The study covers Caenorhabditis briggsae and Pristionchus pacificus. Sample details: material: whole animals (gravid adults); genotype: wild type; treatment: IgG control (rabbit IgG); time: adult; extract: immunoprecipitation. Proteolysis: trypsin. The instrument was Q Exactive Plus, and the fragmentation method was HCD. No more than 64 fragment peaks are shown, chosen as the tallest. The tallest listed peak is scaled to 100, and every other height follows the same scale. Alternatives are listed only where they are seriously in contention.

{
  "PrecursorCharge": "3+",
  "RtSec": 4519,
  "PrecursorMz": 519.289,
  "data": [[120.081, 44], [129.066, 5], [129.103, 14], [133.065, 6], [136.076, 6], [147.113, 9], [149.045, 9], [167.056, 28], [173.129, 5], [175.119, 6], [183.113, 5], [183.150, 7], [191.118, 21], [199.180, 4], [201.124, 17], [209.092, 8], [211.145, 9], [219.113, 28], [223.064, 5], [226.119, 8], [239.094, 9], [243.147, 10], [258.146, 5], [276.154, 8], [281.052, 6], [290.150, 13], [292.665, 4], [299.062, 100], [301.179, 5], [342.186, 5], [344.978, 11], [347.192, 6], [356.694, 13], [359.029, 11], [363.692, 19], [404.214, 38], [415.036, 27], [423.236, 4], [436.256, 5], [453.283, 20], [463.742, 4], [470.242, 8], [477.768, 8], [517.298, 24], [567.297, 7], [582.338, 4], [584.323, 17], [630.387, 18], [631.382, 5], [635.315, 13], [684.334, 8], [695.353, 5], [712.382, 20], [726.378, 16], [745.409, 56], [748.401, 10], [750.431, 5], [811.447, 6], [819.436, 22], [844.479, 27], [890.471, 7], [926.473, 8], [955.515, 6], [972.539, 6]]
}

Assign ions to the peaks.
{"y7": 745.41, "y4": 404.21, "y8": 844.48, "y5": 517.30, "b6": 712.38, "b4": 453.28, "y6": 630.39, "b5": 584.32, "y1-H2O": 129.10, "b6²⁺": 356.69, "b2": 243.15, "y1": 147.11, "b2-NH3": 226.12, "y2": 276.15, "b8": 926.47, "y9-H2O²⁺": 477.77, "int PLMQ": 470.24, "b5-NH3": 567.30, "y3": 347.19, "y9": 972.54, "y9-NH3": 955.52, "b7": 811.45, "y2-H2O": 258.15, "b6-NH3": 695.35, "int PLM": 342.19, "b4-NH3": 436.26, "b5²⁺": 292.67, "b8²⁺": 463.74}

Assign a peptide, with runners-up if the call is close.
NKPLMQVDLLGAEK (confident)

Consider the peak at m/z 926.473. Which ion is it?
Ion b8 is the peak at m/z 926.473: the first 8 residues (NKPLMQVD), charge 1+.

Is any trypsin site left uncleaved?
None were missed.

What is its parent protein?
Acetyl-CoA carboxylase (WBGene00095227, A0A2A6CU41, Pristionchus pacificus), residues 1336 to 1349.

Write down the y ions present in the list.
y1, y2, y3, y4, y5, y6, y7, y8 and y9.